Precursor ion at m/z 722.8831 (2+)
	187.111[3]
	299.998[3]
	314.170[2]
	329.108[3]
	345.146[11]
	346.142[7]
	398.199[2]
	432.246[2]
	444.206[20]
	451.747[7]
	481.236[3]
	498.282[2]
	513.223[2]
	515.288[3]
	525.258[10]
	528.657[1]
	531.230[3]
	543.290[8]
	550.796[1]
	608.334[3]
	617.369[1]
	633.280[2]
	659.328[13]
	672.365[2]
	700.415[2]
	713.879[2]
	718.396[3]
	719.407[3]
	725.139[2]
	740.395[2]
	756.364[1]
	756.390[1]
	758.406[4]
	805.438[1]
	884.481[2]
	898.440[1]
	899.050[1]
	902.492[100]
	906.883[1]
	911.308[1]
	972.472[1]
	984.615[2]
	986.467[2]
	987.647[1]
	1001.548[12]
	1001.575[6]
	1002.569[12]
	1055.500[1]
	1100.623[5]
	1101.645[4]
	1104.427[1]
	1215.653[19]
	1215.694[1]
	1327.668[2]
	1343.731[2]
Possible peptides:
* TQDVVPSTSASKPK (confidence 0.99)
Calculated monoisotopic mass: 1443.7569 Da
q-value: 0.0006
Measured neutral mass: 1443.752 Da
Order not fixed by the main ion series: S9-A10, S11-K14
Fragment annotation: 314.170 [internal DVV], 345.146 [b3], 444.206 [b4], 451.747 [y9 2+], 525.258 [b5-H2O], 608.334 [y12 2+], 617.369 [y6], 672.365 [y13 2+], 713.879 [parent-H2O 2+], 718.396 [y7], 805.438 [y8], 884.481 [y9-H2O], 902.492 [y9], 986.467 [b10], 1001.575 [y10], 1055.500 [b11-H2O], 1100.623 [y11], 1215.653 [y12], 1343.731 [y13]

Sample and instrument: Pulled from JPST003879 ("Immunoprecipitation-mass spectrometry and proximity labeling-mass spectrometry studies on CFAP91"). This one is from Mus musculus. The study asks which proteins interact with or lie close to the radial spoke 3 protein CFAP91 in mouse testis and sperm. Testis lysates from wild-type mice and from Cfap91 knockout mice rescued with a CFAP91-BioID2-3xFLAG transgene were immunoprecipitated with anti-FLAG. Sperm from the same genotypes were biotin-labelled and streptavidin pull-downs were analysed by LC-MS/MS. Proteolytic enzyme: trypsin.